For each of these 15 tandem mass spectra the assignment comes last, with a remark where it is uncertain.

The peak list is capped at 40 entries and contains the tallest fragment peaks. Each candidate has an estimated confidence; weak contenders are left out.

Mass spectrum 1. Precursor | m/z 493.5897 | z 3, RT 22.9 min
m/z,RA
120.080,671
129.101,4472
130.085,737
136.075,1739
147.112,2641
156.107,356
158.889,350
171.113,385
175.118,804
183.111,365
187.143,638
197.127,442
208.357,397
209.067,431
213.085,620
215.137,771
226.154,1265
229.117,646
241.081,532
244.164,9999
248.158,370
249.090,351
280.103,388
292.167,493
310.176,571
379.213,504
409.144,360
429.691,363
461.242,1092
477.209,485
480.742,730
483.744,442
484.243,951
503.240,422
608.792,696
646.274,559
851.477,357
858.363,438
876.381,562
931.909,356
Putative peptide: unidentified

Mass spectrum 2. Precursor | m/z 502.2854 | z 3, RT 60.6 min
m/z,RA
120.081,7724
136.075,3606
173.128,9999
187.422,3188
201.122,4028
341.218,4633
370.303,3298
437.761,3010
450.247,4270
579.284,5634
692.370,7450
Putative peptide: SISPTTLLLEFQR
Estimated probability: 0.90
Cleavages seen: 4 of 12; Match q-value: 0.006; Source protein: M-phase inducer phosphatase cdc-25.1 (cdc-25.1, O44552); Taxon: Caenorhabditis elegans; Order not shown by the fragments: S1-I2, S3-L8, F11-R13
Peak identities: immonium F at 120.08, a2 at 173.13, b2 at 201.12, y3 at 450.25, y4 at 579.28, y5 at 692.37

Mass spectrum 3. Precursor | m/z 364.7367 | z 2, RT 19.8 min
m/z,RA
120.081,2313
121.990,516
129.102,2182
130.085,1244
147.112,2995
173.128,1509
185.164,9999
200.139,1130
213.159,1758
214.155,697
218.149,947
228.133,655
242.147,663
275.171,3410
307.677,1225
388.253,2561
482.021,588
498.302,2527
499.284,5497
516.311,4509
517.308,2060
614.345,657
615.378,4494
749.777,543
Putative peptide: LVQLGAK
Estimated probability: 0.98
Cleavages seen: 6 of 6; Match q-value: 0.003; Source protein: NADPH-dependent diflavin oxidoreductase 1 (fre-1, M1ZMI3); Taxon: Caenorhabditis elegans; Order not shown by the fragments: none
Peak identities: y1-H2O at 129.10, y1-NH3 at 130.09, y1 at 147.11, a2 at 185.16, y2-H2O at 200.14, b2 at 213.16, internal QL-CO at 214.16, y2 at 218.15, internal VQ at 228.13, internal QL at 242.15, y3 at 275.17, y4 at 388.25, y5-NH3 at 499.28, y5 at 516.31, y6 at 615.38

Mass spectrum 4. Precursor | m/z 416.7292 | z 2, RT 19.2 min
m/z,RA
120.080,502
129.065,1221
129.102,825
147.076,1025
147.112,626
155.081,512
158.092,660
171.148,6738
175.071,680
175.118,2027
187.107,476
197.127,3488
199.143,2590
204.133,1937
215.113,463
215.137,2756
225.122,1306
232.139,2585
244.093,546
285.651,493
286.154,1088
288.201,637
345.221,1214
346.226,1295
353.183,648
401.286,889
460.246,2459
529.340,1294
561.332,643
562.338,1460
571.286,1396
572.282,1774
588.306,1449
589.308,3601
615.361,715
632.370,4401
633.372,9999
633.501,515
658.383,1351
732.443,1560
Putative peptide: SSEQLLR
Estimated probability: 0.90
Cleavages seen: 5 of 6; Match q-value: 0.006; Source protein: KNL (Kinetochore null) Binding Protein (kbp-5, O44956); Taxon: Caenorhabditis elegans; Order not shown by the fragments: none
Peak identities: a2 at 147.08, y1-NH3 at 158.09, b2 at 175.07, y1 at 175.12, y2 at 288.20, y3 at 401.29, y4 at 529.34, y5 at 658.38

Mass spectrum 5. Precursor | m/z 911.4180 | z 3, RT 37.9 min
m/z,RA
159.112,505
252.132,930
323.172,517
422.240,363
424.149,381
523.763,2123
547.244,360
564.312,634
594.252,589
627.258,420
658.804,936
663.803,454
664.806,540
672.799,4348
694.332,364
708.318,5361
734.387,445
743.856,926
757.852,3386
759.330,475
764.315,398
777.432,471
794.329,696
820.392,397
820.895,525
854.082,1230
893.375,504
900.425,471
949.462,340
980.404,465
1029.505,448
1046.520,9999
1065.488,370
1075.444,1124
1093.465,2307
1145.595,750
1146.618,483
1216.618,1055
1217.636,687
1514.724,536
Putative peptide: unassigned

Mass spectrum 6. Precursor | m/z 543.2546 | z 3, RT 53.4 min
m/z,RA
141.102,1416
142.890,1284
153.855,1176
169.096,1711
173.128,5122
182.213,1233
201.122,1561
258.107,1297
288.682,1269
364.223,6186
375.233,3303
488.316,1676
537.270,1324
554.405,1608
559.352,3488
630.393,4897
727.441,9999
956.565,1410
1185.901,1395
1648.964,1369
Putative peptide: unidentified

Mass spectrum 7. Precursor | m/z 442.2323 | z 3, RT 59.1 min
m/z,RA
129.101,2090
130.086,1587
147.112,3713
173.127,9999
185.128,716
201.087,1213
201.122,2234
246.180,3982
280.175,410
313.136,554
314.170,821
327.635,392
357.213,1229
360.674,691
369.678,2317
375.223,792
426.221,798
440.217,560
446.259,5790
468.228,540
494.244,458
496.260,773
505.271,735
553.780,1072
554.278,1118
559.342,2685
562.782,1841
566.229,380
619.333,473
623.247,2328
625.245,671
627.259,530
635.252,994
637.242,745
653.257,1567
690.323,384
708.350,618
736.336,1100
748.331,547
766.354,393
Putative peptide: SIATVEMFVEAK
Estimated probability: 0.50
Peak identities: y1-H2O at 129.10, y1-NH3 at 130.09, y1 at 147.11, a2 at 173.13, internal IA at 185.13, internal EA at 201.09, b2 at 201.12, y4 at 446.26, y8-NH3++ at 468.23, y10-H2O++ at 553.78, y10-H2O++ isotope at 554.28, y10++ at 562.78

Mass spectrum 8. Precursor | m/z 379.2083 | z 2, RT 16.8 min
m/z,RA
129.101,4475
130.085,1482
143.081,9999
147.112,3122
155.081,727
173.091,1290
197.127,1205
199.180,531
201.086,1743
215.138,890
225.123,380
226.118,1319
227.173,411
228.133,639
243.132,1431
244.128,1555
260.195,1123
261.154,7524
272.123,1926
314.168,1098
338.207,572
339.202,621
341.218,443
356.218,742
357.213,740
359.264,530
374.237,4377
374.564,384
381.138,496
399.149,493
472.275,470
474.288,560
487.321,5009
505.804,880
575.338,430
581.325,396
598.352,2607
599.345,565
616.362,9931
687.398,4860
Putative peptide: no confident match

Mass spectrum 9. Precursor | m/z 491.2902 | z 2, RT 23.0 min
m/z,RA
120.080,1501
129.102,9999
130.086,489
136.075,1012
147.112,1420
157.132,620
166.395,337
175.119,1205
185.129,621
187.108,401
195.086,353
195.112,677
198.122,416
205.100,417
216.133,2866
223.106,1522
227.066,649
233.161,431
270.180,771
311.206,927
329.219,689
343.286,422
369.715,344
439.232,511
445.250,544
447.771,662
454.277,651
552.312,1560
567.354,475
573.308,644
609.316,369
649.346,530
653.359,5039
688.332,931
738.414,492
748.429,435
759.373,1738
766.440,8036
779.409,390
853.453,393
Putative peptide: SKLTLTYR
Estimated probability: 0.95
Cleavages seen: 6 of 7; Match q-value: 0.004; Source protein: RNA polymerase II-associated factor 1 homolog (pafo-1, P90783); Taxon: Caenorhabditis elegans; Order not shown by the fragments: T6-Y7
Peak identities: immonium Y at 136.08, y1 at 175.12, b2-H2O at 198.12, b2 at 216.13, b3-H2O at 311.21, b3 at 329.22, y3 at 439.23, y7++ at 447.77, y4 at 552.31, y5 at 653.36, y6-H2O at 748.43, y6 at 766.44

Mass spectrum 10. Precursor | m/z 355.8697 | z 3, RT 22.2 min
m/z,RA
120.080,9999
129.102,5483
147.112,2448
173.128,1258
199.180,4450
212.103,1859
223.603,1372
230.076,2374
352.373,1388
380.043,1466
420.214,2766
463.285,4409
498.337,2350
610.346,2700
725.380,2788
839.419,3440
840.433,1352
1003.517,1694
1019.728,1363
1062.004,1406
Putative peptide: LLNDFSTKK
Estimated probability: 0.95
Cleavages seen: 4 of 8; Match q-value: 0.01; Source protein: Bromodomain-containing protein bet-1 (bet-1, Q95Y80); Taxon: Caenorhabditis elegans; Order not shown by the fragments: D4-F5, S6-K8
Peak identities: immonium F at 120.08, y1-H2O at 129.10, y1 at 147.11, a2 at 199.18, internal ND at 230.08, y7++ at 420.21, y4 at 463.29, y6 at 725.38, y7 at 839.42

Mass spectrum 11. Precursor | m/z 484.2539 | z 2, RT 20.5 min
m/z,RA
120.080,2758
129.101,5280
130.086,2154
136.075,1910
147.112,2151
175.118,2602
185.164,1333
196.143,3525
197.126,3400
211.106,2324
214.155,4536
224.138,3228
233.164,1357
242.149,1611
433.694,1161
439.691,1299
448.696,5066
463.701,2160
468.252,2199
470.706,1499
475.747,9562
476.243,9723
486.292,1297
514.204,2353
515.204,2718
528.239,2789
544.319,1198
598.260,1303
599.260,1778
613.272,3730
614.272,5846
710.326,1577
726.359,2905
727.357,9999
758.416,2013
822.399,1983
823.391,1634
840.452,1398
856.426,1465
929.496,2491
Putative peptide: unknown

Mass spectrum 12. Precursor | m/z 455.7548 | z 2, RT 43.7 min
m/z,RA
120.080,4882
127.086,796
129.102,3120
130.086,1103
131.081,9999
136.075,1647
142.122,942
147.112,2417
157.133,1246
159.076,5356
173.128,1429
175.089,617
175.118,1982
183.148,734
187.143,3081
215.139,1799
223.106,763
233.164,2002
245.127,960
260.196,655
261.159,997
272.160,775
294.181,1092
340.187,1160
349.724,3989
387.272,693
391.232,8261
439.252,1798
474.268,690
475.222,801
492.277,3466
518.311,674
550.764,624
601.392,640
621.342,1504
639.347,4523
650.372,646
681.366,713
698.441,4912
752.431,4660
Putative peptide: unknown

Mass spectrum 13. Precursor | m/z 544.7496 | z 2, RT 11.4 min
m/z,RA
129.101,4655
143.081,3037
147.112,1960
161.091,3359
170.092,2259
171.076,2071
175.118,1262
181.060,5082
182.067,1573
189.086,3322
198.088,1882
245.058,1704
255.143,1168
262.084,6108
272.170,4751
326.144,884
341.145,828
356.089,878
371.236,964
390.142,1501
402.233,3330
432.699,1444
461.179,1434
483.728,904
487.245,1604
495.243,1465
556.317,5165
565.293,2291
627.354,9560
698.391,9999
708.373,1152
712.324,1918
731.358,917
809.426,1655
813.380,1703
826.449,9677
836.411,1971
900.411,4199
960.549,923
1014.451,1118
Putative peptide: STSTM[Oxidation]YPSAK
Estimated probability: 0.98
Cleavages seen: 6 of 9; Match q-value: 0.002; Source protein: Signal transducing adapter molecule 1 (stam-1, O01498); Taxon: Caenorhabditis elegans; Order not shown by the fragments: S1-T2, P7-A9
Peak identities: y1-H2O at 129.10, y1 at 147.11, a2 at 161.09, b2-H2O at 171.08, b2 at 189.09, y4 at 402.23, y5 at 565.29, y6 at 712.32, y7 at 813.38, y8-CH4SO at 836.41, y8 at 900.41

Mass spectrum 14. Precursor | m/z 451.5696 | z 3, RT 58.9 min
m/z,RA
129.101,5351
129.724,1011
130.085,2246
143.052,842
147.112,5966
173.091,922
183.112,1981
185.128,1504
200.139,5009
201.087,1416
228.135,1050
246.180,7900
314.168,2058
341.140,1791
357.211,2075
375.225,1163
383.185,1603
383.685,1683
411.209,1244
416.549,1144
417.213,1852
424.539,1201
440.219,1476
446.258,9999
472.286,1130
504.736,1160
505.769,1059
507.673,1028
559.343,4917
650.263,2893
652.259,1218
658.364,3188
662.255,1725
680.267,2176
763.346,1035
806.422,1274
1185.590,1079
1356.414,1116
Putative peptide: no peptide assigned

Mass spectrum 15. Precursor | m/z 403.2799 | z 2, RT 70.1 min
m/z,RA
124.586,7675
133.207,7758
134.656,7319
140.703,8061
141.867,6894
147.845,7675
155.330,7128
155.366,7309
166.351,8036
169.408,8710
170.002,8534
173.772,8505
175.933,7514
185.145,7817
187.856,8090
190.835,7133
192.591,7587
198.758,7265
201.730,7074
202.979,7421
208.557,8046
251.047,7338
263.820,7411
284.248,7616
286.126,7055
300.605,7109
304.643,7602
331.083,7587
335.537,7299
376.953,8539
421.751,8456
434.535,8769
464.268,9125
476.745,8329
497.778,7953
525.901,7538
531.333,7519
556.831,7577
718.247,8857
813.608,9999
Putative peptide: unidentified

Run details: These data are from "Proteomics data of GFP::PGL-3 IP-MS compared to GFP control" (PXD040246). Sample from Caenorhabditis elegans. Immunoprecipitation-mass spectrometry was used to identify protein components of PGL granules in heat-stressed Caenorhabditis elegans embryos. GFP::PGL-3 was pulled down with GFP-Trap beads from extracts of embryos grown at 26 °C and compared with a GFP-only control pull-down. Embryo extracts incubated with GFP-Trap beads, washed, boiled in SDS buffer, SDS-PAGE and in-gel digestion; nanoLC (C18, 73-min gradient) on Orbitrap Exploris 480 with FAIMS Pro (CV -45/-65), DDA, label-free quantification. Recorded for this sample: material: embryos; treatment: heat stress (26 °C); extract: GFP-Trap immunoprecipitation. Protease for the digest: trypsin. The spectra come from Orbitrap Exploris 480, and fragmentation was by HCD.